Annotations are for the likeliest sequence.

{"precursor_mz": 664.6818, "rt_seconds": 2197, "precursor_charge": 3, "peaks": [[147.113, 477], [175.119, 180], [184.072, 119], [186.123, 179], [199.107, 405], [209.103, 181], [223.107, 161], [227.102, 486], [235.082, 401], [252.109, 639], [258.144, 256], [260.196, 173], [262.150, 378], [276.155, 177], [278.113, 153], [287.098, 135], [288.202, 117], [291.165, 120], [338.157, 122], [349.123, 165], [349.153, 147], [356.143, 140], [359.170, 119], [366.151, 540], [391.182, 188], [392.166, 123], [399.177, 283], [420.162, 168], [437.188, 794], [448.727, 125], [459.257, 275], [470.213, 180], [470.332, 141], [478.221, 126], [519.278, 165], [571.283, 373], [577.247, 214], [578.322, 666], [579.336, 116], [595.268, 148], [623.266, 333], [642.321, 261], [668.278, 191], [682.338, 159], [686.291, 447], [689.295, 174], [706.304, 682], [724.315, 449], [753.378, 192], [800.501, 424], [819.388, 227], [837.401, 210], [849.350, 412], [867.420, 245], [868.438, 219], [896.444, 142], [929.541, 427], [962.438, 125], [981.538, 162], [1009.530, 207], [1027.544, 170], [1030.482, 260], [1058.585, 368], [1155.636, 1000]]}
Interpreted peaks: 147.11 [y1 +K], 260.20 [y2 +I], 470.33 [y4 +PI], 800.50 [y7 +SSR], 929.54 [y8 +E], 1058.59 [y9 +E], 1155.64 [y10 +P], 578.32 [y10²⁺], 366.15 [b3 +[+57.0215]-GNH], 437.19 [b4 +A], 623.27 [b5 +W], 724.32 [b6 +T], 837.40 [b7 +L], 349.12 [b3-NH3], 420.16 [b4-NH3], 706.30 [b6-H2O], 819.39 [b7-H2O], 338.16 [a3], 199.11 [PE-CO internal], 209.10 [HA internal], 227.10 [PE internal], 252.11 [NH internal], 356.14 [PEE internal], 359.17 [AWT internal]
Hits:
- [+57.0215]-GNHAWTLPEESSRPIIK (confidence 55%)
- GNH[+57.0215]AWTLPEESSRPIIK (confidence 15%)
Neutral mass: 1991.024 Da

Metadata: Sample organism: Escherichia coli. The enzyme used for digestion was trypsin. Fragmentation was carried out by HCD, with Q Exactive as the instrument.